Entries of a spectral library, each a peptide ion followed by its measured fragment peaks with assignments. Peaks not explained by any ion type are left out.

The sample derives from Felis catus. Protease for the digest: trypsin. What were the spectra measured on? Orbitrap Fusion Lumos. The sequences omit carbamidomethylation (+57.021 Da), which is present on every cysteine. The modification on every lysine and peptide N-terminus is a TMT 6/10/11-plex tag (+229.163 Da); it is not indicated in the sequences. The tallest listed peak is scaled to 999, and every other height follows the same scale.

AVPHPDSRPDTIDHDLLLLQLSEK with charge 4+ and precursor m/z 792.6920
110.071=68 <immonium H>
230.170=81 <whole tag>
235.119=29 <int PH>
242.149=18 <int LQ>
253.093=35 <int DH>
301.207=30 <b1>
317.696=34 <b4 2+>
376.275=72 <y1>
400.275=92 <b2>
423.736=19 <b6 2+>
505.318=46 <y2>
544.284=97 <b13 3+>
545.302=26 <b8 2+>
589.971=20 <b14 3+>
592.349=248 <y3>
628.312=999 <b15 3+>
634.386=83 <b4>
651.341=53 <b10 2+>
666.007=393 <b16 3+>
703.701=112 <b17 3+>
705.433=166 <y4>
741.396=62 <b18 3+>
758.411=42 <b12 2+>
815.921=179 <b13 2+>
821.775=24 <b20 3+>
833.490=110 <y5>
846.464=119 <b6>
884.452=24 <b14 2+>
941.963=82 <b15 2+>
946.574=86 <y6>
998.509=46 <b16 2+>
1055.052=40 <b17 2+>
1059.661=44 <y7>
1111.587=28 <b18 2+>
Confidence in the match: firm